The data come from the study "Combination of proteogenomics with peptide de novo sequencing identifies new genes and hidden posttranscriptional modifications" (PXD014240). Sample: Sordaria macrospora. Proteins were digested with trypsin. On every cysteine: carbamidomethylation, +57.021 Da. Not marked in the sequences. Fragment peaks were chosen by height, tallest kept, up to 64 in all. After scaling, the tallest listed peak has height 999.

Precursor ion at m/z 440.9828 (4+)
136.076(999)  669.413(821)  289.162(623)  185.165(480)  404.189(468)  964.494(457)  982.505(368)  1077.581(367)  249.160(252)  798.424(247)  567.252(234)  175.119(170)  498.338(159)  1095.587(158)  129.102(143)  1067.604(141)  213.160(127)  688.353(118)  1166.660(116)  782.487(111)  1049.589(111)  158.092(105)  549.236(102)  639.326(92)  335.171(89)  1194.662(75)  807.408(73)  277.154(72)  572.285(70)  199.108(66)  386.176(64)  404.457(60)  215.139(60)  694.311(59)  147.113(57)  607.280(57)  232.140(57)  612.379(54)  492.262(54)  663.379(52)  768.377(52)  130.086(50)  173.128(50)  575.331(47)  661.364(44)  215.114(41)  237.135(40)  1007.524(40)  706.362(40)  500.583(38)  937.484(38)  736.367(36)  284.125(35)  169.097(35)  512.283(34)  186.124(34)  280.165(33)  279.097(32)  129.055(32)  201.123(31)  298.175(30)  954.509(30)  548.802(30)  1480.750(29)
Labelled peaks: y1 at 175.119, y2 at 232.140, y3 at 289.162, y4 at 404.189, y5 at 567.252, y5++ at 284.125, b2 at 277.154, b5 at 661.364, b6 at 798.424, b8 at 982.505, b9 at 1095.587, b10 at 1194.662, y1-NH3 at 158.092, y2-NH3 at 215.114, y4-H2O at 386.176, y5-H2O at 549.236, b8-H2O at 964.494, b9-H2O at 1077.581, a2 at 249.160, a8 at 954.509, a9 at 1067.604, a10 at 1166.660, internal-SL-CO at 173.128, internal-LV-CO at 185.165, internal-SL at 201.123, internal-LV at 213.160, internal-YD at 279.097, internal-PSL-H2O at 280.165, internal-PSL at 298.175, imm(Y) at 136.076
ID: YIDIRHPSLVYDGGR (confident)
Monoisotopic mass: 1759.9006 Da
Precursor error: +0.9 ppm
Matched intensity: 68%
Taxon: Sordaria macrospora
Observed mass: 1759.902 Da